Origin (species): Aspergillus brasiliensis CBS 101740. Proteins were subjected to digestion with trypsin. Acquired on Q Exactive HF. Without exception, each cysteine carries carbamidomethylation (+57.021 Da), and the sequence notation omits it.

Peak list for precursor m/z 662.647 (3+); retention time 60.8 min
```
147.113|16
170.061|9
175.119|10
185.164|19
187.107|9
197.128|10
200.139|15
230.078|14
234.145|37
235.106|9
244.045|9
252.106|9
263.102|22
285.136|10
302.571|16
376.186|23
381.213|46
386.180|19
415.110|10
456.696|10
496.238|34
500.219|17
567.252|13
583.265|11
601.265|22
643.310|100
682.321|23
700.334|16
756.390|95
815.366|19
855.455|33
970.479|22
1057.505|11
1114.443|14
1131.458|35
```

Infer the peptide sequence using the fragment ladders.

The precursor ion at m/z 662.647 carries charge 3+, so its neutral mass is 1984.919 Da.

The y-ion series, read from the C-terminus, with a start of 19.018 (water plus a proton):
y1 147.113: +128.095 = K
y2 234.145: +87.032 = S
y3 381.213: +147.068 = F
y4 496.238: +115.025 = D
y5 643.310: +147.072 = F
y6 756.390: +113.080 = L/I
y7 855.455: +99.065 = V
y8 970.479: +115.024 = D
y9 1057.505: +87.026 = S
Difference between MH+ and the last y ion: 928.42 = a stretch that the mass alone does not identify

Series: b; read from: N-terminus; start: a proton (1.007):
b 386.180: +385.173 = a stretch that the mass alone does not identify
b 500.219: +114.039 = N
b 601.265: +101.046 = T
b 700.334: +99.069 = V
b 815.366: +115.032 = D
b 1131.458: +316.092 = a stretch that the mass alone does not identify

From b 815.366, y 1057.505 and the neutral mass: 114.06 = N

These steps get as far as {385.173}NTVDNSDVLFDFSK, leaving the gaps open. Any L could be I.

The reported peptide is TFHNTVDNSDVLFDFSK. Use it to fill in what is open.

385.173 = TFH (calculated 385.175)
Calculated mass 1984.917 Da; observed 1984.919 Da.

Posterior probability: 99%
Annotated peaks: [(147.113, "y1"), (230.078, "int(DN)"), (234.145, "y2"), (235.106, "int(FS)"), (252.106, "int(HN)"), (263.102, "int(FD)"), (376.186, "int(LFD)"), (381.213, "y3"), (386.180, "b3"), (456.696, "b8-17^2"), (496.238, "y4"), (500.219, "b4"), (583.265, "b5-18"), (601.265, "b5"), (643.310, "y5"), (682.321, "b6-18"), (700.334, "b6"), (756.390, "y6"), (815.366, "b7"), (855.455, "y7"), (970.479, "y8"), (1057.505, "y9"), (1114.443, "b10-17"), (1131.458, "b10")]